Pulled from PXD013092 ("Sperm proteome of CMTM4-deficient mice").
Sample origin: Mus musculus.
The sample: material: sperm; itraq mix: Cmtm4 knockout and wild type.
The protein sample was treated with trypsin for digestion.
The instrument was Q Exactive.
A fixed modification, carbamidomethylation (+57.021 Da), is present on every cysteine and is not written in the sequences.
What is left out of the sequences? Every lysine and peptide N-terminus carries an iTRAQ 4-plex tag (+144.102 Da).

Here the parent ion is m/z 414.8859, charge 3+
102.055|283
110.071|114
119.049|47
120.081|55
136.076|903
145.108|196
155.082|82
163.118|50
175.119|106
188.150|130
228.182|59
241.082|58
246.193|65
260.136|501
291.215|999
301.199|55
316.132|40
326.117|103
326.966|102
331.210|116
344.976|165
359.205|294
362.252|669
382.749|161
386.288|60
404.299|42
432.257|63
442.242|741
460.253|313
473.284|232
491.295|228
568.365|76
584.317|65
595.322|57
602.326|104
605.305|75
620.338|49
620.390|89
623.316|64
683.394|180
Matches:
1) DVTYEEAK [99%]
PTMs: only the fixed ones | Molecular formula: C49[13C]6H87N11[15N]2O19 | Error: -2.0 ppm | Intensity explained: 76% | Taxon: Mus musculus | Order not shown by the fragments: none
Ion assignments:
- y1, 291.215
- immonium Y, 136.076
- b3-18, 442.242
- y2, 362.252
- b1, 260.136
- b3, 460.253
- b2, 359.205
- immonium E, 102.055
- y3-18, 473.284
- y3, 491.295
- cleaved tag, 145.108
- a2, 331.210
- y4-18, 602.326
- b4-18, 605.305
- b4, 623.316
- a3, 432.257
- a4, 595.322
- y4, 620.338